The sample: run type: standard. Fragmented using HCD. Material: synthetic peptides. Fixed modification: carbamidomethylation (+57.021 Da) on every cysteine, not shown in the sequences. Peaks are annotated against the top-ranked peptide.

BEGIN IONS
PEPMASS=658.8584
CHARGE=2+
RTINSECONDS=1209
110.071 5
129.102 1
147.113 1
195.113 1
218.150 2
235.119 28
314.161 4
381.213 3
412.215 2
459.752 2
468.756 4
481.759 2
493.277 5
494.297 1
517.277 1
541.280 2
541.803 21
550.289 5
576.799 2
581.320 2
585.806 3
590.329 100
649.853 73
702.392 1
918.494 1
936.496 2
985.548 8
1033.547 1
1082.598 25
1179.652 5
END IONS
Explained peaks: immonium H at 110.07; y1-H2O at 129.10; y1 at 147.11; internal-PP at 195.11; y2 at 218.15; b2 at 235.12; b3-H2O at 314.16; y3 at 381.21; b8++ at 412.22; b9-H2O++ at 459.75; b9++ at 468.76; y9++ at 493.28; y4 at 494.30; b10-H2O++ at 541.28; y10++ at 541.80; b10++ at 550.29; b11-H2O++ at 576.80; y11-H2O++ at 581.32; b11++ at 585.81; y11++ at 590.33; parent-H2O++ at 649.85; b9-H2O at 918.49; b9 at 936.50; y9 at 985.55; y10 at 1082.60; y11 at 1179.65
Candidates:
* HPPPGSHLLYAK, 0.99
PTMs: none
Monoisotopic mass: 1315.7037 Da
Error: -1.1 ppm
Share of listed intensity explained: 98%
Measured neutral mass: 1315.702 Da
Residues the ladder does not order: P4-L8